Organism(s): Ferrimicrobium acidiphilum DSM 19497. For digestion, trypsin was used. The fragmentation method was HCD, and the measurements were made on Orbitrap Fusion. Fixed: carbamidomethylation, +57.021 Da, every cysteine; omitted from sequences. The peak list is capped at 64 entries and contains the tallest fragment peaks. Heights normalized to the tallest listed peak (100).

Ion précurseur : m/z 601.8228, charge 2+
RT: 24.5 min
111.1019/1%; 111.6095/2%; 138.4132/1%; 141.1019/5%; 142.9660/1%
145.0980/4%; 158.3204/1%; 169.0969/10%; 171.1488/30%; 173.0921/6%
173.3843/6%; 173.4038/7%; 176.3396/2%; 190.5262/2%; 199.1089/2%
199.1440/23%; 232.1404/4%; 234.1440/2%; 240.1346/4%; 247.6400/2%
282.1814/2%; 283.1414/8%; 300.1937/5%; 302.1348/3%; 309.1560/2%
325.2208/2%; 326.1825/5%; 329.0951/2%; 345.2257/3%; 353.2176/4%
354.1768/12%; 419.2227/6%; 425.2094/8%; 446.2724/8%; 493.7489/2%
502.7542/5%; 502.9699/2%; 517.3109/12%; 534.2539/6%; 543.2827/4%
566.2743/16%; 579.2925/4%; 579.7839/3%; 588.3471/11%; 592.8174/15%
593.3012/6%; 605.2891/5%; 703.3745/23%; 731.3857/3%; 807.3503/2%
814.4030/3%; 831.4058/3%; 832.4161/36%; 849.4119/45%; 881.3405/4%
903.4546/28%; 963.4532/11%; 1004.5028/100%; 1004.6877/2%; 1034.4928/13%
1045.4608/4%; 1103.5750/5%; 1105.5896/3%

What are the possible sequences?
VVTAEDAATLGR (confidence 99%)

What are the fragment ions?
1004.5028  y10
832.4161  y8
171.1488  a2
903.4546  y9
199.1440  b2
703.3745  y7
592.8174  prec-H2O^2
517.3109  y5
588.3471  y6
446.2724  y4
173.0921  int TA
300.1937  b3
502.7542  y10^2
1103.5750  y11
232.1404  y2
353.2176  b4-H2O
145.0980  int TA-CO
543.2827  y11-H2O^2
814.4030  y8-H2O
345.2257  y3
302.1348  int TAE
493.7489  y10-H2O^2
282.1814  b3-H2O

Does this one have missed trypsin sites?
No site was missed.